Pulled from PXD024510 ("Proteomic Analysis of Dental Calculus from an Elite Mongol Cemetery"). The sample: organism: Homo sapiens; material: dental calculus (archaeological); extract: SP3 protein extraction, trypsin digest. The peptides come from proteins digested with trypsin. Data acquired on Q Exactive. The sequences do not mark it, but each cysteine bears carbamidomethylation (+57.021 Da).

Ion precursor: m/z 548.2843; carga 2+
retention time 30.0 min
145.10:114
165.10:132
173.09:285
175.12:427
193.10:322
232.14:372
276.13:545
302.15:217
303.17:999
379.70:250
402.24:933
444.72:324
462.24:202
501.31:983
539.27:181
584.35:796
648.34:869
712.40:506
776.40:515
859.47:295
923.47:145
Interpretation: ATFQM(+15.99)VVAGR (0.99)
Modified residues: oxidation on M5; Elemental formula: C47H78N14O14S; Calculated mass: 1094.5543 Da; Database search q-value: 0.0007; Precursor neutral mass: 1094.554 Da
Annotation: y3+ at 303.17, y5+ at 501.31, y4+ at 402.24, y6+ at 648.34, y6-CH4SO+ at 584.35, internal-FQ at 276.13, y7+ at 776.40, y7-CH4SO+ at 712.40, y1+ at 175.12, y2+ at 232.14, y8-CH4SO+ at 859.47, b2+ at 173.09, b3-H2O+ at 302.15, y8++ at 462.24, prec-H2O++ at 539.27, y8+ at 923.47, a2+ at 145.10